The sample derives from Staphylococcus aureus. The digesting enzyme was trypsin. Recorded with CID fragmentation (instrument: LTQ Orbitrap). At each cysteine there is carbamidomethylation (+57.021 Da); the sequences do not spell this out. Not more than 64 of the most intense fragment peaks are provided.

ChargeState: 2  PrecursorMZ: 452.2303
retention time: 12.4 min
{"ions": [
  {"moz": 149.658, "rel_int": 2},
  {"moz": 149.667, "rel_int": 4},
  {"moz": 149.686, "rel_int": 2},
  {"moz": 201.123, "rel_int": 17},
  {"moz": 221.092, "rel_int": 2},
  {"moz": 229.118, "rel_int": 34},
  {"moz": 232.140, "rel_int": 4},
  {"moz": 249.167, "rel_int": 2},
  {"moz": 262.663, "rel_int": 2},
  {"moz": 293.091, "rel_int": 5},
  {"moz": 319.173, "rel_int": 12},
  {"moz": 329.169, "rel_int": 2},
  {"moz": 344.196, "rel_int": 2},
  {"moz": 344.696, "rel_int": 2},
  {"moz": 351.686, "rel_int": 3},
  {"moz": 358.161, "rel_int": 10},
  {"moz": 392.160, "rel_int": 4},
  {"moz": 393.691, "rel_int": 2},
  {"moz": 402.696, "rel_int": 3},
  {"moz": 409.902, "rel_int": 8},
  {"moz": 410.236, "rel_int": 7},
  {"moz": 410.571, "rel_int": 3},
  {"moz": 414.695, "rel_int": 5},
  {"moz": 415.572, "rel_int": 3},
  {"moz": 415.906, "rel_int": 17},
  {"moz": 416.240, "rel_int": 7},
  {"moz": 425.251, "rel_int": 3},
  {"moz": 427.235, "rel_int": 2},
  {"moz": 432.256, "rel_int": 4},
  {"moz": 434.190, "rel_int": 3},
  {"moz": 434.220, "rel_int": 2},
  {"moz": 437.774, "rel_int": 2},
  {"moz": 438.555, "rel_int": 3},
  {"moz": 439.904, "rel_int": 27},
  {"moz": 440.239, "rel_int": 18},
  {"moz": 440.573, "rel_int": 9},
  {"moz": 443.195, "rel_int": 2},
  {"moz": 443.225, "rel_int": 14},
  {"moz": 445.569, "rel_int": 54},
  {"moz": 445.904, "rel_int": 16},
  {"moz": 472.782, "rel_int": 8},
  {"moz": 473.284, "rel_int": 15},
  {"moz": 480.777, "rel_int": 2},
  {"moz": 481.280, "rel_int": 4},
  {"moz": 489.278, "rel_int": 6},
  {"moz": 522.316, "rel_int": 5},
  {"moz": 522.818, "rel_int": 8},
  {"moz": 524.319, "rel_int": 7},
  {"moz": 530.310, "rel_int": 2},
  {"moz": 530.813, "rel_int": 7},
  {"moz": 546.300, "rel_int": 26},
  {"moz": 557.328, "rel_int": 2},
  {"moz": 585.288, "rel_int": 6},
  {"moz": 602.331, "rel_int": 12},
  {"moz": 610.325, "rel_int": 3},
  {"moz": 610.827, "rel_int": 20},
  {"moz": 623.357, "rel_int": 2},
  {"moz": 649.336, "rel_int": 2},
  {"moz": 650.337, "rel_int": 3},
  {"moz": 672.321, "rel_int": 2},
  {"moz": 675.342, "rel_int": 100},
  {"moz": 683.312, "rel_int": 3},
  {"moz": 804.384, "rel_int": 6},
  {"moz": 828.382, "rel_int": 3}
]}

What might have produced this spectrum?
VEEGGLSGR
Estimated probability: 0.99

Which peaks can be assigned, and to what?
201.123 a2+; 229.118 b2+; 232.140 y2+; 319.173 y3+; 329.169 y7-H2O++; 358.161 b3+; 393.691 y8-H2O++; 402.696 y8++; 432.256 y4+; 443.225 parent-H2O++; 489.278 y5+; 546.300 y6+; 585.288 b6+; 672.321 b7+; 675.342 y7+; 804.384 y8+